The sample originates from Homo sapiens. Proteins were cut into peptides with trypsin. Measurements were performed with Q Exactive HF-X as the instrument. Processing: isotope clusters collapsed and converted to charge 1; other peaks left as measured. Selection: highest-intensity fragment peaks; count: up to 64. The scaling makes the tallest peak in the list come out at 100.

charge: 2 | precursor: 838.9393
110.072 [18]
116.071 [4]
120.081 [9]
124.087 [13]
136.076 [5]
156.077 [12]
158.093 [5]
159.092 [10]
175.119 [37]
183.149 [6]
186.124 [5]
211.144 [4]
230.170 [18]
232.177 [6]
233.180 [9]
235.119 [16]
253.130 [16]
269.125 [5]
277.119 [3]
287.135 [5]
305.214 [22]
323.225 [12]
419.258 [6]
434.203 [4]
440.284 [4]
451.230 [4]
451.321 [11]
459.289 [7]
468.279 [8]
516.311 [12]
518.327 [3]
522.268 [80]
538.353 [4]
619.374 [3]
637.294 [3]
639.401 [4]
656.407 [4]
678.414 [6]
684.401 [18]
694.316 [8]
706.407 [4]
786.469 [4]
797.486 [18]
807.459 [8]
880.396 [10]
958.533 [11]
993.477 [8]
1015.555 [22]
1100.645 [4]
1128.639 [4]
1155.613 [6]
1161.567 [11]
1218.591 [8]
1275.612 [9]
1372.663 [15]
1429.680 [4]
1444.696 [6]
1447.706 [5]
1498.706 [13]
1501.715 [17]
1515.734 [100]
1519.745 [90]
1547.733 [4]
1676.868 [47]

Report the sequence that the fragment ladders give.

The precursor appears at m/z 838.9393 with charge 2+; its neutral mass is 1675.864 Da.

Starting from water plus a proton (19.018), the y series reads from the C-terminus:
y1 175.119: +156.101 = R
y3 451.230: +276.111 = a mass that would fit E + F
y4 522.268: +71.038 = A
y5 637.294: +115.026 = D
y6 694.316: +57.022 = G
y7 880.396: +186.080 = W
y8 993.477: +113.081 = L/I
y10 1161.567: +168.090 = a mass that would fit A + P
y11 1218.591: +57.024 = G
y12 1275.612: +57.021 = G
Going from the last y ion to the whole peptide (MH+): 401.26 = P with the terminal +304.21

The b series goes from the N-terminus, and its starting value is a proton (1.007):
b2 459.289: +458.282 = a mass that would fit G + P, after taking off the terminal +304.21
b3 516.311: +57.022 = G
b5 684.401: +168.090 = a mass that would fit A + P
b6 797.486: +113.085 = L/I
b 1155.613: +358.127 = a gap that this step does not resolve

Sequence with mass gaps: (+304.21)-PGG(168.090 Da)LWGDA(276.111 Da)R. Leu and Ile weigh the same, so both are written L.

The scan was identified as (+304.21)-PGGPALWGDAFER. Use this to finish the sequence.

- PA: calculated 168.090, observed 168.090
- FE: calculated 276.111, observed 276.111
Total: 1675.864 Da calculated, 1675.864 Da from the precursor.

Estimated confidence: 99%
Annotated peaks: 120.081 [immonium F] | 158.093 [y1-NH3] | 159.092 [immonium W] | 175.119 [y1] | 287.135 [y2-NH3] | 305.214 [cleaved tag] | 434.203 [y3-NH3] | 451.230 [y3] | 459.289 [b2] | 516.311 [b3] | 522.268 [y4] | 637.294 [y5] | 656.407 [a5] | 684.401 [b5] | 694.316 [y6] | 797.486 [b6] | 880.396 [y7] | 993.477 [y8] | 1155.613 [b9] | 1161.567 [y10] | 1218.591 [y11] | 1275.612 [y12] | 1676.868 [parent]